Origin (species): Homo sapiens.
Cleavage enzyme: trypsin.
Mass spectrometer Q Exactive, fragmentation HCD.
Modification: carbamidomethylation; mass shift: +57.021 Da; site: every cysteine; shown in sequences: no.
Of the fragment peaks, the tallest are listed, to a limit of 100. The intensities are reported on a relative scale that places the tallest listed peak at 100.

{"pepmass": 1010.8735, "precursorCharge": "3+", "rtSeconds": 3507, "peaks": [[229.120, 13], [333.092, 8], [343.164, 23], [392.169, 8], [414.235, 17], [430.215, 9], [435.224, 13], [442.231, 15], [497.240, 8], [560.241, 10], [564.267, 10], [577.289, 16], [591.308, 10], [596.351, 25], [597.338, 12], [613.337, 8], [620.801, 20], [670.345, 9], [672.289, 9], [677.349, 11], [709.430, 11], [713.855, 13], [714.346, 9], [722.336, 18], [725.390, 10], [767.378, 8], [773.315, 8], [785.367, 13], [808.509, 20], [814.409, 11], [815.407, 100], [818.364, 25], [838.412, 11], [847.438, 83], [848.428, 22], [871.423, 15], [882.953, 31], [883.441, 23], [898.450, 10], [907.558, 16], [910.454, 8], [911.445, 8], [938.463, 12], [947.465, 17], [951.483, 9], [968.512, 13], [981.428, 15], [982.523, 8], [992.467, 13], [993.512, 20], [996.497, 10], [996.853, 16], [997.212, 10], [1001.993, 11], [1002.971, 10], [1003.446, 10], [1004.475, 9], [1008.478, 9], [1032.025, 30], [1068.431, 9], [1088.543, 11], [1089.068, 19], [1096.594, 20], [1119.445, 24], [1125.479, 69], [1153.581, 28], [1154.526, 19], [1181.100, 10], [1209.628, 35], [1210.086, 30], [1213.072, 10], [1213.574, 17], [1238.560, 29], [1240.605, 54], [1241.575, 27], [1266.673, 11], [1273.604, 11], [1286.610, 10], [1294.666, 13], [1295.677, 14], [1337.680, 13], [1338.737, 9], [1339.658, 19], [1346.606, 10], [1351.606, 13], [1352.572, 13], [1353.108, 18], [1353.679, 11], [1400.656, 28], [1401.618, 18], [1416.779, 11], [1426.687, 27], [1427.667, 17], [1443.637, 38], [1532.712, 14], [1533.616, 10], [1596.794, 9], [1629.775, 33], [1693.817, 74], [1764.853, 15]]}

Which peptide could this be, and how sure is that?
1. VEGGVK[Carbamyl]GGQIGLQAPGLSVSGPQGHLESGSGK (0.90)

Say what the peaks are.
847.44 = y18^2, 1693.82 = y18, 1240.61 = y13, 1209.63 = y26^2, 882.95 = y19^2, 1032.03 = y22^2, 1153.58 = y12, 1426.69 = y15, 343.16 = b4, 620.80 = y13^2, 1339.66 = y14, 414.24 = a5, 577.29 = y12^2, 871.42 = y9, 1764.85 = y19, 442.23 = b5, 713.86 = y15^2, 968.51 = b10, 229.12 = b2, 435.22 = y5, 938.46 = y20-NH3^2, 838.41 = b9-NH3, 677.35 = y7, 814.41 = y8, 1266.67 = b13, 1416.78 = b15-H2O, 564.27 = y6, 1181.10 = y25^2, 1596.79 = y17, 670.35 = b7, 951.48 = b10-NH3, 613.34 = b6